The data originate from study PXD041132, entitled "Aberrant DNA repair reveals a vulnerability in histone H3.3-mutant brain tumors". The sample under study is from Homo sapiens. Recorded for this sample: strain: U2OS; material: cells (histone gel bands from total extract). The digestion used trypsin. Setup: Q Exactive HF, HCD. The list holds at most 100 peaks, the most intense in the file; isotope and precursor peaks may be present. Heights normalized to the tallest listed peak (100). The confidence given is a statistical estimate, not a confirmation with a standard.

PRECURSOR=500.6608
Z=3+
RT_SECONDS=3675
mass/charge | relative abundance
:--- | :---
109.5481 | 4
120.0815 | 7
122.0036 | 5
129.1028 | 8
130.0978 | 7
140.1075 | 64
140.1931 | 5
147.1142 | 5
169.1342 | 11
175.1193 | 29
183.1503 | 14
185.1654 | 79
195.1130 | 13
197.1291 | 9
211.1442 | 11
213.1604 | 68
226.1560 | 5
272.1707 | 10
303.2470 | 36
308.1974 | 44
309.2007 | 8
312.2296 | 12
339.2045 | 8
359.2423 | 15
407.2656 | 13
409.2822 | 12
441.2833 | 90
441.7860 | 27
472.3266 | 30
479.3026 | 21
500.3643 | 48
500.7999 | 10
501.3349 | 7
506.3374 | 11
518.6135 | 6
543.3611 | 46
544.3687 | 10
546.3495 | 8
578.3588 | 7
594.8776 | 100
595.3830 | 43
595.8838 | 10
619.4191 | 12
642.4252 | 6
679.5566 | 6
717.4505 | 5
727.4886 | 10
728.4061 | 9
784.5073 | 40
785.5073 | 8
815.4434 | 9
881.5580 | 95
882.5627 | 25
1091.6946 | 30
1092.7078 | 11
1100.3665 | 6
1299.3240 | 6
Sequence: IVVPPLPGK(+56.03)ALK(+56.03)R (prob. 90%)
Modified residues: propionylation on K9 and propionylation on K12
Molecular formula: C72H126N18O16
Calculated monoisotopic mass: 1498.9599 Da
Precursor mass error: +0.4 ppm
Intensity explained: 75%
Backbone bonds with an ion: 11 of 12
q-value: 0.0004
Precursor neutral mass: 1498.961 Da
Peak annotations: 594.8776 [y10(2+)] | 881.5580 [y7] | 441.2833 [y7(2+)] | 185.1654 [a2] | 213.1604 [b2] | 543.3611 [y4] | 308.1974 [int. PPL] | 595.3830 [y10(2+) isotope] | 784.5073 [y6] | 1091.6946 [y9] | 472.3266 [y3] | 175.1193 [y1] | 441.7860 [y7(2+) isotope] | 882.5627 [y7 isotope] | 359.2423 [y2] | 183.1503 [int. PL-CO] | 195.1130 [int. PP] | 407.2656 [int. VPPL] | 312.2296 [b3] | 409.2822 [b4] | 619.4191 [b6] | 211.1442 [int. PL] | 169.1342 [int. VP-CO] | 506.3374 [b5] | 727.4886 [y5] | 544.3687 [y4 isotope] | 595.8838 [y10(2+) 2nd isotope] | 197.1291 [int. VP] | 785.5073 [y6 isotope] | 546.3495 [y9(2+)] | 309.2007 [int. PPL isotope] | 339.2045 [int. PGK(+56.03)]